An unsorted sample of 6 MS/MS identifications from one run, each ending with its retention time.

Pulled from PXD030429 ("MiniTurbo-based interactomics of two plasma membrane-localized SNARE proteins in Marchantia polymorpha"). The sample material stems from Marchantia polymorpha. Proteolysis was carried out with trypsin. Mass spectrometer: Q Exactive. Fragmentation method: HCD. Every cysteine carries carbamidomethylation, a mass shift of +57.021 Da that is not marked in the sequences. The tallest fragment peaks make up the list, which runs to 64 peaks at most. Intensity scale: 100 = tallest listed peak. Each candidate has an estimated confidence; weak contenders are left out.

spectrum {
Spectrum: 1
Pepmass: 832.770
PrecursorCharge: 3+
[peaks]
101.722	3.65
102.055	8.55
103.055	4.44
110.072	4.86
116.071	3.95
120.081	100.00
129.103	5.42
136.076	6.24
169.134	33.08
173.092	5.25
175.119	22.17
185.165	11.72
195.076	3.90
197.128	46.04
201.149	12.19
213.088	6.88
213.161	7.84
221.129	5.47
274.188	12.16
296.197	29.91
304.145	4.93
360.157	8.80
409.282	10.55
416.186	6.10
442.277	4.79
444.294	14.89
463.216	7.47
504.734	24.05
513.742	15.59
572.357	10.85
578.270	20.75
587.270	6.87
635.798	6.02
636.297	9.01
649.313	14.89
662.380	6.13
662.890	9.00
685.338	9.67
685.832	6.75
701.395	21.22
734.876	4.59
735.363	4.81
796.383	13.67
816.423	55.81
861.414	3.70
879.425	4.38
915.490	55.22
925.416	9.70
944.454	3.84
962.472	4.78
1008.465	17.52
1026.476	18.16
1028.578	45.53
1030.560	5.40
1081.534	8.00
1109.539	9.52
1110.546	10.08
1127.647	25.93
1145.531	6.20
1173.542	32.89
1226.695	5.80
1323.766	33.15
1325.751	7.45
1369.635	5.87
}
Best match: RM[Oxidation]PTFFETFPVVLVDEQGIVR (near certain)
Fragment matches:
immonium E: 102.055
immonium F: 120.081
int(PV-CO): 169.134
y1: 175.119
int(VL-CO): 185.165
int(PV): 197.128
int(VL): 213.161
y2: 274.188
int(PVV): 296.197
b2: 304.145
int(PVVL): 409.282
y4: 444.294
b7++: 463.216
b8-H2O++: 504.734
b8++: 513.742
y5: 572.357
b9-H2O++: 578.270
b9++: 587.270
b10++: 635.798
b10++ M+1: 636.297
b5: 649.313
y12++: 662.380
b11++: 685.338
y6: 701.395
b12++: 734.876
b6: 796.383
y7: 816.423
y8: 915.490
b7: 925.416
b8-CH4SO: 962.472
b8-H2O: 1008.465
b8: 1026.476
y9: 1028.578
b9-CH4SO: 1109.539
b9-CH4SO M+1: 1110.546
y10: 1127.647
b9: 1173.542
y11: 1226.695
y12: 1323.766
RT: 94.7 min

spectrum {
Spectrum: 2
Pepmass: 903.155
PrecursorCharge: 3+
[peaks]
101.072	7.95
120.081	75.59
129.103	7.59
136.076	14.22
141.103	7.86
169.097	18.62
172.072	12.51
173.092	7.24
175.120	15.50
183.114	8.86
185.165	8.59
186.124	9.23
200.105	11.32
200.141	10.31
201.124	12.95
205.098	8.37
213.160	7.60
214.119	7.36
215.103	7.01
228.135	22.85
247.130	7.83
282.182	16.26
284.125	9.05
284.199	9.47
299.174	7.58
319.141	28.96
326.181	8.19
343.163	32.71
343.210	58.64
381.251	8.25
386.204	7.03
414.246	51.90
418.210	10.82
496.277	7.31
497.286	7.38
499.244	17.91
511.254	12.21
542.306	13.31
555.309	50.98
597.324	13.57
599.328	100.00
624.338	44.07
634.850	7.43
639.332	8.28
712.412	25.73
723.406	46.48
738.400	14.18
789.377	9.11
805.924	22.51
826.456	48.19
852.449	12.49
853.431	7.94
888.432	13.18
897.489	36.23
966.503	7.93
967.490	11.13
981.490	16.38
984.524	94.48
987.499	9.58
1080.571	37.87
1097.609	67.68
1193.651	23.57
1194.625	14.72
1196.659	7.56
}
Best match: AGVDPALVEEVIFGNVLSANLGQAPAR (near certain)
Fragment matches:
a2: 101.072
immonium F: 120.081
int(PA-CO): 141.103
int(PA): 169.097
int(GN): 172.072
y1: 175.120
int(LS-H2O): 183.114
int(LV-CO): 185.165
int(NV-CO): 186.124
int(QA): 200.105
a3: 200.141
int(LS): 201.124
int(FG): 205.098
int(LV): 213.160
int(NV): 214.119
int(VD): 215.103
b3: 228.135
int(PAL): 282.182
int(DPA): 284.125
int(ALV): 284.199
int(ANL): 299.174
int(FGN): 319.141
y3-NH3: 326.181
b4: 343.163
y3: 343.210
int(PALV): 381.251
int(LSAN): 386.204
y4: 414.246
int(FGNV): 418.210
b6: 511.254
y5: 542.306
y6: 599.328
b7: 624.338
y7: 712.412
b8: 723.406
y8: 826.456
b9: 852.449
y9: 897.489
y10-NH3: 967.490
b10: 981.490
y10: 984.524
y11: 1097.609
b12: 1193.651
RT: 100.3 min

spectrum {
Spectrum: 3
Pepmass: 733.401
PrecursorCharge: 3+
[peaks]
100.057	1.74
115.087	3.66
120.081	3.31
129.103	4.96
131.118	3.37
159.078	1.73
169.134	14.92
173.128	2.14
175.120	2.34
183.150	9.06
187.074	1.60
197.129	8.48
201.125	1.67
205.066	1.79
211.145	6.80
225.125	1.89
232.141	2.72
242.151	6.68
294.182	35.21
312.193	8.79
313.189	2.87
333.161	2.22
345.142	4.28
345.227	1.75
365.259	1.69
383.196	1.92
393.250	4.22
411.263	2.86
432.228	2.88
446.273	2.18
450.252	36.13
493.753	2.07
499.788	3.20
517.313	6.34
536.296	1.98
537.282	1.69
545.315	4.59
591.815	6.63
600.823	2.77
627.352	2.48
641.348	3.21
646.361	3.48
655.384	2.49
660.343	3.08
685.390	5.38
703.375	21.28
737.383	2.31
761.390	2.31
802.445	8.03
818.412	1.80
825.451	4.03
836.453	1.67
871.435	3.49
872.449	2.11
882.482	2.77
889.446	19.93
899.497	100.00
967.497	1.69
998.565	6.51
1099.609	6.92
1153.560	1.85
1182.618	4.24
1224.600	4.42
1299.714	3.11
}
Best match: GM[Oxidation]KVIDTGAPLTVPVGEATLGR (near certain)
Fragment matches:
int(TG): 159.078
int(VP-CO): 169.134
int(TV-CO): 173.128
y1: 175.120
int(PL-CO): 183.150
int(GE): 187.074
int(VP): 197.129
int(TV): 201.125
b2: 205.066
int(PL): 211.145
y2: 232.141
int(PLT-H2O): 294.182
int(PLT): 312.193
b3: 333.161
int(DTGA): 345.142
y3: 345.227
int(PVGE): 383.196
int(PLTV): 411.263
b4: 432.228
y4: 446.273
y9++: 450.252
b10++: 493.753
y10++: 499.788
y5: 517.313
b5: 545.315
b12-H2O++: 591.815
b12++: 600.823
b13-H2O++: 641.348
y6: 646.361
y13++: 655.384
b6: 660.343
y7: 703.375
b7: 761.390
y8: 802.445
b8: 818.412
b9-CH4SO: 825.451
b9-H2O: 871.435
y9-NH3: 882.482
b9: 889.446
y9: 899.497
y10: 998.565
y11: 1099.609
b12-H2O: 1182.618
b13: 1299.714
RT: 76.0 min

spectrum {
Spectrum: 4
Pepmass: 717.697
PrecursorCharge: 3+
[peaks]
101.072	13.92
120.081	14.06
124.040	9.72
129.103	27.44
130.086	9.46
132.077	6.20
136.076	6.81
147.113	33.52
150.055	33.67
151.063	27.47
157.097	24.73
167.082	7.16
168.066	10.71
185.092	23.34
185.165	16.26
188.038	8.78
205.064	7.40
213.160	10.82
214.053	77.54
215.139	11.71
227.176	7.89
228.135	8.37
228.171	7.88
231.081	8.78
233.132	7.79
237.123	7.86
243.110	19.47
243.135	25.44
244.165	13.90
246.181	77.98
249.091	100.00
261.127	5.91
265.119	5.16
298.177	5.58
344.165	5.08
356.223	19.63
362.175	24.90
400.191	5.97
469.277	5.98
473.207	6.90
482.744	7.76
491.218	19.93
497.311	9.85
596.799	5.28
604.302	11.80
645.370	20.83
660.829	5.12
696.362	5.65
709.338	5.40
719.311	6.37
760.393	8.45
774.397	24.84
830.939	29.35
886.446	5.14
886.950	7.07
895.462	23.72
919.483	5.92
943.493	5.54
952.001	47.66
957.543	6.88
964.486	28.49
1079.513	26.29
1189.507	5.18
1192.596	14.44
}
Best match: TM[Oxidation]LELLNQLDGFDARGDVK (near certain)
Fragment matches:
immonium Q: 101.072
immonium F: 120.081
y1-H2O: 129.103
y1-NH3: 130.086
y1: 147.113
b2-CH4SO: 185.092
int(LE-CO): 215.139
int(LL): 227.176
int(LN): 228.135
y2-H2O: 228.171
b2-H2O: 231.081
int(M[Oxidation]L-CO): 233.132
int(NQ): 243.110
int(LE): 243.135
y2: 246.181
b2: 249.091
int(M[Oxidation]L): 261.127
b3-CH4SO: 298.177
b3-H2O: 344.165
b3: 362.175
int(LLNQ): 469.277
b4-H2O: 473.207
y9++: 482.744
b4: 491.218
y11++: 596.799
b5: 604.302
y6: 645.370
y12++: 660.829
parent-CH4SO+++: 696.362
y13-NH3++: 709.338
y7: 760.393
y14++: 774.397
y15++: 830.939
y16-H2O++: 886.446
y16-H2O++ M+1: 886.950
y16++: 895.462
y17-NH3++: 943.493
y17++: 952.001
y9: 964.486
y10: 1079.513
y11: 1192.596
RT: 84.4 min

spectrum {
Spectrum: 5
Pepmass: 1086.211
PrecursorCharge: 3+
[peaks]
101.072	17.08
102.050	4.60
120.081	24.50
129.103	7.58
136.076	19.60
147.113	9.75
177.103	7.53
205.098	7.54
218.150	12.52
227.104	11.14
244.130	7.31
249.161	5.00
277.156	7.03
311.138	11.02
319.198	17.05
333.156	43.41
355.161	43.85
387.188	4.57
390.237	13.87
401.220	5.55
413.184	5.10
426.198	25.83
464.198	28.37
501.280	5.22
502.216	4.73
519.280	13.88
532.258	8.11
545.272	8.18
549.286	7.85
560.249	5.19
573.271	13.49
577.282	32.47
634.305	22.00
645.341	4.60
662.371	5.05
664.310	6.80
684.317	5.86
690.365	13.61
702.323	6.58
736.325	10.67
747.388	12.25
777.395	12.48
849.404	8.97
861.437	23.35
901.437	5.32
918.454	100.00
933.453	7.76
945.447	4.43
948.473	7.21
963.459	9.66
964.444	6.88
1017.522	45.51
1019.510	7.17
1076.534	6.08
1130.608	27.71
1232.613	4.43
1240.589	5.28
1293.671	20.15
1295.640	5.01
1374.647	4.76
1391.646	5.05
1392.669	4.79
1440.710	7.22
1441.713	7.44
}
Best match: GFQMILSGELDSLPEQAFYLVGNIDEATAK (near certain)
Fragment matches:
immonium Q: 101.072
immonium F: 120.081
y1-H2O: 129.103
immonium Y: 136.076
y1: 147.113
a2: 177.103
b2: 205.098
y2: 218.150
int(PE): 227.104
int(ATA): 244.130
int(YL-CO): 249.161
int(YL): 277.156
int(FY): 311.138
y3: 319.198
b3: 333.156
int(PEQ): 355.161
int(LSGE): 387.188
y4: 390.237
int(PEQA): 426.198
b4: 464.198
y5: 519.280
a5: 549.286
b5-NH3: 560.249
int(PEQAF): 573.271
b5: 577.282
y6: 634.305
a6: 662.371
b6: 690.365
y7: 747.388
b7: 777.395
y8: 861.437
y9-NH3: 901.437
y9: 918.454
b9-H2O: 945.447
b9: 963.459
y10: 1017.522
b10: 1076.534
y11: 1130.608
y12: 1293.671
b13-NH3: 1374.647
RT: 103.9 min

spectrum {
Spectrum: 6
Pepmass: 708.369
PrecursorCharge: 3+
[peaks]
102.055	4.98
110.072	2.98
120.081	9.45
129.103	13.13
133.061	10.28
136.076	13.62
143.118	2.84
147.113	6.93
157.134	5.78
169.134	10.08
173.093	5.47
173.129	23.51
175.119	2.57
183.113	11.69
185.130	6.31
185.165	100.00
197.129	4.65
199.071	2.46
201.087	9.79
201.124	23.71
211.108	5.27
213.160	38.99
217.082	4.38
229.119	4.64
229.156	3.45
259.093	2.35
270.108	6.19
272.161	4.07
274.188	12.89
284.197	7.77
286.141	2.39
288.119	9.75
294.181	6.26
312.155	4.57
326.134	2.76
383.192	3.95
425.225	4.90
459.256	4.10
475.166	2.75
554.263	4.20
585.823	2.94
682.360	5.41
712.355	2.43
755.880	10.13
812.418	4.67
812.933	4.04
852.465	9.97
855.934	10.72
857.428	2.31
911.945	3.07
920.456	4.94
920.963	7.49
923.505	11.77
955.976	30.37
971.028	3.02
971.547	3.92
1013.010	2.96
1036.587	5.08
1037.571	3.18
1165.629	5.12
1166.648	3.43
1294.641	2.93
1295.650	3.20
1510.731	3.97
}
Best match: VIAESLSEEEIAGLKEMFK (near certain)
Fragment matches:
immonium E: 102.055
immonium F: 120.081
y1-H2O: 129.103
y1: 147.113
int(IA-CO): 157.134
int(AE-CO): 173.093
int(SL-CO): 173.129
int(SL-H2O): 183.113
int(IA): 185.130
a2: 185.165
int(ES-H2O): 199.071
int(AE): 201.087
int(SL): 201.124
b2: 213.160
int(ES): 217.082
int(EE): 259.093
int(AES-H2O): 270.108
b3: 284.197
int(AES): 288.119
y2: 294.181
y3: 425.225
int(SEEE): 475.166
y4: 554.263
y5: 682.360
y12++: 712.355
y13++: 755.880
y14++: 812.418
y7: 852.465
y15++: 855.934
y16-NH3++: 911.945
y16++: 920.456
y16++ M+1: 920.963
y8: 923.505
y17++: 955.976
y9: 1036.587
y10: 1165.629
RT: 89.2 min